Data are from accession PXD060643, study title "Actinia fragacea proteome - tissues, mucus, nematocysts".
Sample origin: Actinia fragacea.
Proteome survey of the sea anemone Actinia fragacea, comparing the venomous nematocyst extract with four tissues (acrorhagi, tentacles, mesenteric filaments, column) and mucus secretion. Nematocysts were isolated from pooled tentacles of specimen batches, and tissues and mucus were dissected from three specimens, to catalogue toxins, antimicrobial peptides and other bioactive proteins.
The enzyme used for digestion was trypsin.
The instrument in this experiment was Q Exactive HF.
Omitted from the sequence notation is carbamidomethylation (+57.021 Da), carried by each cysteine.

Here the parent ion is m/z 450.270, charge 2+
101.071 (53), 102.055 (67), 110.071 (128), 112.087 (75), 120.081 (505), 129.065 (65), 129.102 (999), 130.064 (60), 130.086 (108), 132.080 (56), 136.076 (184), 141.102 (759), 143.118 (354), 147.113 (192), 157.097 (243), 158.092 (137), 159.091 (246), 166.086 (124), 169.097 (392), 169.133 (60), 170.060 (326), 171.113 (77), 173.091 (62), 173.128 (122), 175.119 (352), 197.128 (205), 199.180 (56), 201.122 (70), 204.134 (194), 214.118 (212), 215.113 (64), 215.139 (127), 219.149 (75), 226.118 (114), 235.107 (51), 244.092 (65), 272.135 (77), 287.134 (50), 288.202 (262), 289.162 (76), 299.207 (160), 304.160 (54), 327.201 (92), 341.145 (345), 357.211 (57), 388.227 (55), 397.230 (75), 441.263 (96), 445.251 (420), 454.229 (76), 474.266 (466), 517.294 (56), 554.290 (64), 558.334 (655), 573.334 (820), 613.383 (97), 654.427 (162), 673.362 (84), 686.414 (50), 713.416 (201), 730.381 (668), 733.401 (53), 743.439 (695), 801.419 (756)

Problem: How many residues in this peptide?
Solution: A total of 9 residues.

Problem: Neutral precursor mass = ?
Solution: 898.525 Da, obtained as 2 × (m/z − 1.00728).

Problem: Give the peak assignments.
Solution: 102.06 [immonium E] | 112.09 [immonium R-17] | 129.10 [a2] | 157.10 [b2] | 158.09 [y1-17] | 175.12 [y1] | 214.12 [b3] | 287.13 [y2-17] | 299.21 [a4] | 304.16 [y2] | 327.20 [b4] | 441.26 [precursor-18^2] | 474.27 [y4] | 573.33 [y5] | 686.41 [y6] | 743.44 [y7]

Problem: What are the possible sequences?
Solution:
  GVGIVGIER (0.99)

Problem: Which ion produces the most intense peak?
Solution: m/z 129.102 is due to a2, that is, the first 2 residues (GV), charge 1+, minus CO.

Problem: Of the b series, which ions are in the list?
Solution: b2, b3 and b4.